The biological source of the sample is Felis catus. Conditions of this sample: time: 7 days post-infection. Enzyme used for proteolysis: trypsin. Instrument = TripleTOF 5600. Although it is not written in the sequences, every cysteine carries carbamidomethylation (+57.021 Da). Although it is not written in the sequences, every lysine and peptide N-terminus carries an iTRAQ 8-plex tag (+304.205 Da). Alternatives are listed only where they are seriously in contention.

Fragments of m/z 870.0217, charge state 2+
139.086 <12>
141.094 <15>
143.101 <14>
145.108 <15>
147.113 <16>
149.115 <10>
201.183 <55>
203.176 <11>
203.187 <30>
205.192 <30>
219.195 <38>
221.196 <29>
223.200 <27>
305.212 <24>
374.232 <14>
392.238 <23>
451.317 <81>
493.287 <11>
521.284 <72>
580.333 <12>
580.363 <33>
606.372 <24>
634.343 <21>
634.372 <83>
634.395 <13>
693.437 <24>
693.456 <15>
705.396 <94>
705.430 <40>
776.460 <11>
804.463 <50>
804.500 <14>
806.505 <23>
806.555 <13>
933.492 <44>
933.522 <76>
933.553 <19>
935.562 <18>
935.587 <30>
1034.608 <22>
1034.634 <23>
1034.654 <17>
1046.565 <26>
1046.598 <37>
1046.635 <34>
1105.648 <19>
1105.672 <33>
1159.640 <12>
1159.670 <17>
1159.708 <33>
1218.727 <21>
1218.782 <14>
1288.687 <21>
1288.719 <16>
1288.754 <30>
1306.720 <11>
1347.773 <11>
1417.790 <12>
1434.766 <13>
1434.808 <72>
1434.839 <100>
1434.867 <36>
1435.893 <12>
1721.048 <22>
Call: SELAVEILEK
Match confidence: very strong
PTMs: only the fixed ones
Error: -2.8 ppm
Share of listed intensity explained: 41%
Bonds covered: 9 of 9
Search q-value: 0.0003
Matched peaks: 305.212 = tag ion, 392.238 = b1, 451.317 = y1, 493.287 = a2, 521.284 = b2, 580.363 = y2, 606.372 = a3, 634.372 = b3, 693.437 = y3, 705.396 = b4, 804.463 = b5, 933.522 = b6, 935.562 = y5, 1034.634 = y6, 1046.598 = b7, 1105.672 = y7, 1159.670 = b8, 1218.782 = y8, 1288.719 = b9, 1347.773 = y9